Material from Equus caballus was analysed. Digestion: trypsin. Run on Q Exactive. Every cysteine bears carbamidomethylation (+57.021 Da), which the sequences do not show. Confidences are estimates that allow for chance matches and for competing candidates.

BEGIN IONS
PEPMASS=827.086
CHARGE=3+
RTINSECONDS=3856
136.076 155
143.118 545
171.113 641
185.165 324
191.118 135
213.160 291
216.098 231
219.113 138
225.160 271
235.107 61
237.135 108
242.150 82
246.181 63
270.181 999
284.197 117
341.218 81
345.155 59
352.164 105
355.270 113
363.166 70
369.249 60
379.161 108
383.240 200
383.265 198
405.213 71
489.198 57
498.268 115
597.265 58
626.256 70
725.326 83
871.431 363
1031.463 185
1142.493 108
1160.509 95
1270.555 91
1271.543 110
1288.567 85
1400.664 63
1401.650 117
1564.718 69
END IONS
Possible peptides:
  GLVLVAFSQYLQQ[Deamidated]CPFEDHVK (prob. 95%)
Modified residues: deamidation on Q13 | Formula: C114H171N27O33S | Theoretical neutral mass: 2478.2253 Da | Cleavages seen: 12 of 20 | Protein match: Albumin (ALB, P35747) | Taxon: Equus caballus | Measured neutral mass: 2478.236 Da | Residues the ladder does not order: G1-L2, V5-Q9, P15-E17, V20-K21
Explained peaks: {"136.076": "imm(Y)", "143.118": "a2+", "171.113": "b2+", "185.165": "int(LV-CO)", "191.118": "int(AF-CO)", "213.160": "int(LV)", "216.098": "int(SQ)", "219.113": "int(AF)", "235.107": "int(FS)", "237.135": "int(HV)", "242.150": "int(LQ)", "246.181": "y2+", "270.181": "b3+", "284.197": "int(LVA)", "345.155": "int(FSQ-H2O)", "352.164": "int(DHV)", "355.270": "a4+", "363.166": "int(FSQ)", "379.161": "int(SQY)", "383.240": "y3+", "383.265": "b4+", "405.213": "int(QYL)", "489.198": "int(PFED)", "498.268": "y4+", "626.256": "int(PFEDH)", "725.326": "int(PFEDHV)", "871.431": "y7+", "1031.463": "y8+", "1142.493": "y9-H2O+", "1160.509": "y9+", "1270.555": "y10-H2O+", "1271.543": "y10-NH3+", "1288.567": "y10+", "1401.650": "y11+", "1564.718": "y12+"}